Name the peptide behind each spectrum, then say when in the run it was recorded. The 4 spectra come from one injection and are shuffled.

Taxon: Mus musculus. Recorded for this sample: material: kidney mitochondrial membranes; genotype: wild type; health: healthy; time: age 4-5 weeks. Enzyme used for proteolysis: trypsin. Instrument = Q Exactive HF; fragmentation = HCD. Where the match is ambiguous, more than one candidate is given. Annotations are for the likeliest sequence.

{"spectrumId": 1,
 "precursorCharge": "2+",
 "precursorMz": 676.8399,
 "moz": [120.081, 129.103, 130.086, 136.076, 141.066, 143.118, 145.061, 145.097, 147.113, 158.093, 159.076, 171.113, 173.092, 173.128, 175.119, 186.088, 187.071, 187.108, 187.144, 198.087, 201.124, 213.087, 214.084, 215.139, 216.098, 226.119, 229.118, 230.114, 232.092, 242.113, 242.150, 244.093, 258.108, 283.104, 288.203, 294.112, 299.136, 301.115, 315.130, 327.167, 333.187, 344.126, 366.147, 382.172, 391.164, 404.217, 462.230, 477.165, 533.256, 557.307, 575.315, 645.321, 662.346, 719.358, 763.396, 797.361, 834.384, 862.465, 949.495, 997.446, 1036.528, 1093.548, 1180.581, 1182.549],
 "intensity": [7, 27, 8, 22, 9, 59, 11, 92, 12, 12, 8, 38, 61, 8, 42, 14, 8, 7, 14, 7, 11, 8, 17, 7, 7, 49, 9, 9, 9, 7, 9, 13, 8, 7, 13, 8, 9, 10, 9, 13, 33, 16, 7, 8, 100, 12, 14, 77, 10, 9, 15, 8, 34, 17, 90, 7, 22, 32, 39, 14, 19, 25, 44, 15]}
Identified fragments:
141.07,internal AS-H2O
145.06,internal SG
145.10,a2
158.09,y1-NH3
159.08,internal AS
173.09,b2
173.13,internal VT-CO
175.12,y1
187.07,internal EG
187.11,internal SV
198.09,internal ASG-H2O
201.12,internal VT
214.08,internal SGS-H2O
216.10,internal ASG
232.09,internal SGS
242.11,b3-H2O
299.14,b4-H2O
333.19,y3
462.23,y4
557.31,y5-H2O
575.32,y5
645.32,y6-NH3
662.35,y6
763.40,y7
862.47,y8
949.50,y9
1036.53,y10
1093.55,y11
1180.58,y12
Best hit: TASGSSVTSLEGTR, 0.90
Looks chimeric with: AVANYDSVEAGEK, 2+, precursor 676.82. Ions: y1 147.11, b2 171.11, b3 242.15, y4 404.22, y5 533.26, y7 719.36, y8 834.38, y9 997.45
Recorded at 23.4 min

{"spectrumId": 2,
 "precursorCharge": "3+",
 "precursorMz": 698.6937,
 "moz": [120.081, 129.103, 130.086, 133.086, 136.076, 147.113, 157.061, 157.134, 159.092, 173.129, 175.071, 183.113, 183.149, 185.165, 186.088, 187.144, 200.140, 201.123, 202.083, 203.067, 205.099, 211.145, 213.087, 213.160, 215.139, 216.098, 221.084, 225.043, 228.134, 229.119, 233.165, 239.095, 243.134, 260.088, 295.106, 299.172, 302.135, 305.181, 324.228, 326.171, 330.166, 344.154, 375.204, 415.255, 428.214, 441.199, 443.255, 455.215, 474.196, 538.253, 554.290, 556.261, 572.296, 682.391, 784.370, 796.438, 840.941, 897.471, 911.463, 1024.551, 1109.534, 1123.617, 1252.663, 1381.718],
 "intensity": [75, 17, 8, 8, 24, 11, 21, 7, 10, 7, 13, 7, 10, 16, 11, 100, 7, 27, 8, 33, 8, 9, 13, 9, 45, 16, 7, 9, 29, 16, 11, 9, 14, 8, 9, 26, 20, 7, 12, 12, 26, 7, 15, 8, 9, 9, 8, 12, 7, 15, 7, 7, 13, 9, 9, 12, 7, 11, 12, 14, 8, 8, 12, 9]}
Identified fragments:
120.08,imm. F
129.10,y1-H2O
130.09,y1-NH3
136.08,imm. Y
147.11,y1
175.07,a2
203.07,b2
299.17,internal LNA
302.14,b3
428.21,internal NALE
474.20,internal DNPF
682.39,y5
796.44,y6
911.46,y7
1024.55,y8
1123.62,y9
1252.66,y10
Best hit: SDVLNALEEVIDNPFYKK, 0.99
Recorded at 65.9 min

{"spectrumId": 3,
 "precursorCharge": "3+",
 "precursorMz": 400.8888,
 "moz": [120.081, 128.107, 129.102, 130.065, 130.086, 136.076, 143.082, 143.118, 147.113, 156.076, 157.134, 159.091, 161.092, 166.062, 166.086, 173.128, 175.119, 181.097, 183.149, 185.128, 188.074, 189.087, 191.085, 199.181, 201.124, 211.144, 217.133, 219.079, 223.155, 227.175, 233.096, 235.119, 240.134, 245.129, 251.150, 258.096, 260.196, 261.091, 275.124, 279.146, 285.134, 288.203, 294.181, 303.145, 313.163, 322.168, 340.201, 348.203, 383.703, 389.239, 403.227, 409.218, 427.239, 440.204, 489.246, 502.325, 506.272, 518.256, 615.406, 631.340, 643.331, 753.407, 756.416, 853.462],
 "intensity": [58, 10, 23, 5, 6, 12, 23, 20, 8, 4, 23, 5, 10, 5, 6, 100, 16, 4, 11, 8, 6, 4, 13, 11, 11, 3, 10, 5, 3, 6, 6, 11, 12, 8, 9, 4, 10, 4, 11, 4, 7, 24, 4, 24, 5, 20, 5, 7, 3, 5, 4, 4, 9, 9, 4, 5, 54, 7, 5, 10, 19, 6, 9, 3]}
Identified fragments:
120.08,imm. F
173.13,a2
175.12,y1
183.15,internal PI-CO
201.12,b2
211.14,internal PI
223.16,internal IH-CO
235.12,internal HP
245.13,y4-NH3²⁺
251.15,internal IH
313.16,y5-H2O²⁺
322.17,y5²⁺
348.20,internal PIH
409.22,y3
427.24,y7²⁺
489.25,y4-NH3
506.27,y4
643.33,y5
756.42,y6
853.46,y7
Best hit: SIFPIHPSFR, 0.99
Recorded at 40.0 min

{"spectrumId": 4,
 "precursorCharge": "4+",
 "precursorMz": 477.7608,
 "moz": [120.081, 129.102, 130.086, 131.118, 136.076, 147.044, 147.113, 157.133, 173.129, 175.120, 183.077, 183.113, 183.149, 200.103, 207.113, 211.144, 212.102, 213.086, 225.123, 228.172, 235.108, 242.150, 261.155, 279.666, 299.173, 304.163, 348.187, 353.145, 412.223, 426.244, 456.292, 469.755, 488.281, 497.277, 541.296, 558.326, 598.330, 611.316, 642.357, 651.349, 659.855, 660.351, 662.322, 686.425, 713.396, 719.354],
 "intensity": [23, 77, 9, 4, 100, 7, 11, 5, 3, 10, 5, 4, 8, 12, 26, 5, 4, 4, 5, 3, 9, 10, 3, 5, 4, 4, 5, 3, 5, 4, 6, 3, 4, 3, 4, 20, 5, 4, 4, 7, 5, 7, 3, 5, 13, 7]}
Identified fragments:
129.10,y1-H2O
130.09,y1-NH3
136.08,imm. Y
147.11,y1
183.15,internal PL-CO
200.10,internal AQ
207.11,a2
211.14,internal PL
213.09,internal PD
228.17,internal VK
235.11,b2
261.16,y2
279.67,y5²⁺
299.17,internal AQV
348.19,y3
412.22,internal PLSN
541.30,y5-NH3
558.33,y5
659.86,y12²⁺
660.35,y12²⁺ 13C
686.43,y6
Best hit: YAQVKPDGTYVKPLSNK, 0.99
Recorded at 25.3 min